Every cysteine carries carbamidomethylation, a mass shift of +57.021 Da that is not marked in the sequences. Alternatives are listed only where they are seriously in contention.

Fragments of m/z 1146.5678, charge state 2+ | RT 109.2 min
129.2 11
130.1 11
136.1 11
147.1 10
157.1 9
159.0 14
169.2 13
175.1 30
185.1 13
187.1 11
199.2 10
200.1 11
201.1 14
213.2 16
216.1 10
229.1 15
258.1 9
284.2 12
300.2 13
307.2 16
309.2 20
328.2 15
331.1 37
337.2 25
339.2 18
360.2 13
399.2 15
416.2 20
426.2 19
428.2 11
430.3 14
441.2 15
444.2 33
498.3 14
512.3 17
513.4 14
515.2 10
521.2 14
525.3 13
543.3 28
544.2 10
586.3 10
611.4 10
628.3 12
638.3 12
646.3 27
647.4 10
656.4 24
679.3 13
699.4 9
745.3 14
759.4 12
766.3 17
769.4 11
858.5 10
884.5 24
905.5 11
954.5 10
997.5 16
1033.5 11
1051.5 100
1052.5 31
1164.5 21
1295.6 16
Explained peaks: y1-H2O (129.2), y1 (147.1), b3 (216.1), y2 (307.2), b4 (331.1), a5 (416.2), b5-H2O (426.2), b5 (444.2), a6 (515.2), y4 (521.2), b6-H2O (525.3), b6 (543.3), b6 iso1 (544.2), a7 (628.3), b7-H2O (638.3), b7 (656.4), y6 (679.3), y7 (766.3), b8 (769.4), b9 (884.5), y9 (954.5), b10 (997.5), y10-H2O (1033.5), y10 (1051.5), y10 iso1 (1052.5), y11 (1164.5), y12 (1295.6)
Peptide call: SGADIVLLDLMLPGMSGTDVCK (prob. 99%)
Modifications: only the fixed ones; Precursor mass error: -0.0 ppm; Intensity explained: 51%; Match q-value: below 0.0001; Order not fixed by the main ion series: S1-A3, G14-M15, G17-T18, D19-V20

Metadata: The sample derives from Mycolicibacterium smegmatis. Cleavage enzyme: trypsin. Data were collected on Orbitrap Fusion. Fragment m/z values are accurate only to about 0.5.